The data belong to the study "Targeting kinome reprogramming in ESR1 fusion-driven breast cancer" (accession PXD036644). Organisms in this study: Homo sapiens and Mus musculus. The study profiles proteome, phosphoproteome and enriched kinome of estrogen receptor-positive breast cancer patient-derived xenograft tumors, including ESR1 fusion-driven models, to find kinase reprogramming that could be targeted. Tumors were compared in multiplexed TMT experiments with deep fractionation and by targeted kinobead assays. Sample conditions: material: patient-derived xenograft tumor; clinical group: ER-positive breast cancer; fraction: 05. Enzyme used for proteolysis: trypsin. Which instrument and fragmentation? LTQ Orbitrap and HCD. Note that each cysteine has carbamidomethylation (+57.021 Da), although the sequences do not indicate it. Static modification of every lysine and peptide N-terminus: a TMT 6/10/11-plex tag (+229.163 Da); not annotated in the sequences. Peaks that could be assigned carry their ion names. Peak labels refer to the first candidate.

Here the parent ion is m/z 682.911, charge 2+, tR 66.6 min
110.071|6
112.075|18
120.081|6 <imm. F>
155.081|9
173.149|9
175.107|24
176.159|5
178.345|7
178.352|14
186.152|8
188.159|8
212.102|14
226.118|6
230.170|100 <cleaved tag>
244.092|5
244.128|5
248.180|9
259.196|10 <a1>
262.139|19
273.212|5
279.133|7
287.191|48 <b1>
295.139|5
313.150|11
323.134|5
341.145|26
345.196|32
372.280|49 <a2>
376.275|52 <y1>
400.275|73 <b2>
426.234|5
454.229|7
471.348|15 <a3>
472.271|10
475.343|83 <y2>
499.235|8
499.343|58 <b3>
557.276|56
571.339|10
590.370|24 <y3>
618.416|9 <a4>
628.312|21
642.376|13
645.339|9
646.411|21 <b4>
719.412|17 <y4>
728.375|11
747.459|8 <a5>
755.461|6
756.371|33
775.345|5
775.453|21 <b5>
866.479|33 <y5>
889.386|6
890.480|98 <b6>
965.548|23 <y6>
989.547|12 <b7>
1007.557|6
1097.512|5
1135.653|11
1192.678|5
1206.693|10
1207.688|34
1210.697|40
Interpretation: GIVFEDVK (high)
Mods: only the fixed ones
Explained intensity: 57%
Bonds covered: 7 of 7
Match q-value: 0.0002
Source protein: Medium-chain specific acyl-CoA dehydrogenase, mitochondrial (ACADM, P11310)
Position in protein: 249-256
Residues the ladder does not order: none